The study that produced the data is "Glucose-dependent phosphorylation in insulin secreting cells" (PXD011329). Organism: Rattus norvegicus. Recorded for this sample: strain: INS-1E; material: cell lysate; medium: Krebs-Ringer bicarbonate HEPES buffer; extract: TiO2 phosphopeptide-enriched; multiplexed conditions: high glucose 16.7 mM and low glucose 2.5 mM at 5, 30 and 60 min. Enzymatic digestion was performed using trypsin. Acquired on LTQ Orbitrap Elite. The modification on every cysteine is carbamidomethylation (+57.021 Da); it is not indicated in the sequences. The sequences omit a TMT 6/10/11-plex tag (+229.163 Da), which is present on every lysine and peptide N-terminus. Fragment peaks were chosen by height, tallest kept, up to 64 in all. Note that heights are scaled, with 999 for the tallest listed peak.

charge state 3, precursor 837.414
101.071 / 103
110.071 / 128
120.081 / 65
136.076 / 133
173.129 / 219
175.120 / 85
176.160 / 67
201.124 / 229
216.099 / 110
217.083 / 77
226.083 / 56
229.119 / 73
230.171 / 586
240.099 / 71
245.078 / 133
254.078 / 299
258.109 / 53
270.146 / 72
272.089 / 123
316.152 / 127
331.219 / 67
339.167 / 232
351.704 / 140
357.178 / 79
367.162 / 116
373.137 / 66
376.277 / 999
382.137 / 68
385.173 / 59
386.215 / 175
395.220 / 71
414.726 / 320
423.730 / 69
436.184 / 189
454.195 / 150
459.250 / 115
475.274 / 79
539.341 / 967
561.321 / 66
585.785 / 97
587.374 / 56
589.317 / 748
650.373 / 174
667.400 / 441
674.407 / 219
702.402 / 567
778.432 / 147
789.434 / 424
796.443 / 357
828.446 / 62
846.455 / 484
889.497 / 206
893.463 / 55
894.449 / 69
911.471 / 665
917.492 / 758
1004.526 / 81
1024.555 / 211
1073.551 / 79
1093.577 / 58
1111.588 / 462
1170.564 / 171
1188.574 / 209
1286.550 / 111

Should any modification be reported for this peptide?
Yes. Modification(s): phosphorylation on S10.

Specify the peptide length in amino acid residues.
It contains 19 residues.

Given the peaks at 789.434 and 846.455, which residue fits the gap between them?
For a gap of 57.021, the match is glycine (G), with residue mass 57.021.

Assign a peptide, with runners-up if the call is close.
TGSNISGASS[Phospho]DISLDEQYK
ID confidence: 90%
Competing matches: TGSNISGAS[Phospho]SDISLDEQYK (5%)

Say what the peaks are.
imm(Q) 101.071
imm(Y) 136.076
int. IS-CO 173.129
int. IS 201.124
int. SGA 216.099
int. DE-CO 217.083
int. DI 229.119
whole tag 230.171
int. EQ-H2O 240.099
int. DE 245.078
int. EQ 258.109
int. DIS 316.152
b1 331.219
int. DEQ 373.137
y1 376.277
b3 475.274
y2 539.341
a4 561.321
b4 589.317
y3-NH3 650.373
y3 667.400
a5 674.407
b5 702.402
y4-H2O 778.432
b6 789.434
y4 796.443
b7-H2O 828.446
b7 846.455
a8 889.497
y5-H2O 893.463
y5-NH3 894.449
y5 911.471
b8 917.492
b9 1004.526
y6 1024.555
b10-H3PO4 1073.551
y7-H2O 1093.577
y7 1111.588
b11-H3PO4 1188.574
b11 1286.550

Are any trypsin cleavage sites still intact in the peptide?
Zero missed sites.

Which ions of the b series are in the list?
b1, b3, b4, b5, b6, b7, b8, b9 and b11.